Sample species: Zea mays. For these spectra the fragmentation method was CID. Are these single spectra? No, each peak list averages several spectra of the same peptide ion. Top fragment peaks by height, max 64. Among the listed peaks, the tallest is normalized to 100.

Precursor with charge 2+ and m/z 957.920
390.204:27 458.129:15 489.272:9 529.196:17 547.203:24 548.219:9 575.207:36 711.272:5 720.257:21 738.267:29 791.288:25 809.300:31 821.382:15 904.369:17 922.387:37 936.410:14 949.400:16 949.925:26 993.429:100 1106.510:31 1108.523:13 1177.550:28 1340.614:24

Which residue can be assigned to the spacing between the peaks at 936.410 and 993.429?
The gap is 57.019, which matches glycine (G), residue mass 57.021.

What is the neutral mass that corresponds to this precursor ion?
1913.825 Da, i.e. (m/z − 1.00728) × 2.

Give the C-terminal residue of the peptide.
Arginine [R].

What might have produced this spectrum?
EC[Carbamidomethyl]EGVYAIGDC[Carbamidomethyl]ATVSQR
Confidence: 99%

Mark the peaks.
y3 390.204 | b4-18 458.129 | y4 489.272 | a5 547.203 | b5 575.207 | b6-18 720.257 | b6 738.267 | b7-18 791.288 | b7 809.300 | y7 821.382 | b8-18 904.369 | b8 922.387 | y8 936.410 | precursor-17^2 949.400 | y9 993.429 | y10 1106.510 | y11 1177.550 | y12 1340.614

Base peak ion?
The ion y9 accounts for m/z 993.429: the last 9 residues (GDCATVSQR), charge 1+.